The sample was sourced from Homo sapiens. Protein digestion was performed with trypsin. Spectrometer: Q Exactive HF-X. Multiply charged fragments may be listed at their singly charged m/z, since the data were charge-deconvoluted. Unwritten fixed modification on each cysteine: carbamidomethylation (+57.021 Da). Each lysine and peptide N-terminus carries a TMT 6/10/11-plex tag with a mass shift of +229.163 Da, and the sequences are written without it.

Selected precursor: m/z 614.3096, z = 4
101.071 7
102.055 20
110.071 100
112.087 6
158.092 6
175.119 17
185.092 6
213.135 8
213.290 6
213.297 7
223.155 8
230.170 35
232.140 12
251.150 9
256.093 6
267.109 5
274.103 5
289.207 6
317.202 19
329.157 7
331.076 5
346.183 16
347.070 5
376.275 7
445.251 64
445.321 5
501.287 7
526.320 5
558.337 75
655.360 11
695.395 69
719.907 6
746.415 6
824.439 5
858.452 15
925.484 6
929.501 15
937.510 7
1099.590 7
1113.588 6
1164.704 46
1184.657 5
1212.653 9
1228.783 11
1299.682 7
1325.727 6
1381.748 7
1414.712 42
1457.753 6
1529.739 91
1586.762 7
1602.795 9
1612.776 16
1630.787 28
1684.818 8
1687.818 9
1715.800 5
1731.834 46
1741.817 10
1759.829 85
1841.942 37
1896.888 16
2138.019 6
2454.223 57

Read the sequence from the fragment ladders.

Charge 4+ and m/z 614.3096 put the neutral mass of the precursor at 2453.209 Da.

Here is the y series, read from the C-terminus and starting from water plus a proton (19.018):
y1 175.119: +156.101 = R
y2 232.140: +57.021 = G
y3 346.183: +114.043 = N
y4 445.251: +99.068 = V
y5 558.337: +113.086 = L/I
y6 695.395: +137.058 = H
y7 824.439: +129.044 = E
y8 925.484: +101.045 = T
y 2138.019: +1212.535 = a gap, left open
The gap from the last y ion to the whole peptide (MH+) is 316.20, which corresponds to S with the terminal +229.16

We read the b series from the N-terminus, starting from a proton (1.007):
b1 317.202: +316.195 = S with the terminal +229.16
b3 501.287: +184.085 = a gap that may be P + S (this step gives no order)
b 929.501: +428.214 = a gap, left open
b 1113.588: +184.087 = a gap that may be P + S (this step gives no order)
b 1212.653: +99.065 = V
b 1299.682: +87.029 = S
b 1414.712: +115.030 = D
b 1529.739: +115.027 = D
b 1630.787: +101.048 = T
b 1759.829: +129.042 = E
b 1896.888: +137.059 = H

Partial sequence: S[gap 184.085][gap 428.214][gap 184.087]VSDDTEHLVNGR. Each L may be isoleucine.

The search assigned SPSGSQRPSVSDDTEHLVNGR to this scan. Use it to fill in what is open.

PS weighs 184.085, for the gap of 184.085.
GSQR weighs 428.213, for the gap of 428.214.
PS weighs 184.085, for the gap of 184.087.
Total: 2453.210 Da calculated, 2453.209 Da from the precursor.

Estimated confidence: 0.99
Fragment annotation:
* 101.071 = imm Q
* 102.055 = imm E
* 110.071 = imm H
* 112.087 = imm R-NH3
* 158.092 = y1-NH3+
* 175.119 = y1+
* 185.092 = internal-PS
* 223.155 = internal-HL-CO
* 230.170 = cleaved tag
* 232.140 = y2+
* 251.150 = internal-HL
* 267.109 = internal-EH
* 289.207 = a1+
* 317.202 = b1+
* 329.157 = y3-NH3+
* 346.183 = y3+
* 445.251 = y4+
* 501.287 = b3+
* 558.337 = y5+
* 695.395 = y6+
* 824.439 = y7+
* 925.484 = y8+
* 929.501 = b7+
* 1113.588 = b9+
* 1184.657 = a10+
* 1212.653 = b10+
* 1299.682 = b11+
* 1414.712 = b12+
* 1529.739 = b13+
* 1602.795 = a14+
* 1612.776 = b14-H2O+
* 1630.787 = b14+
* 1731.834 = a15+
* 1741.817 = b15-H2O+
* 1759.829 = b15+
* 1896.888 = b16+
* 2138.019 = y20+
* 2454.223 = parent+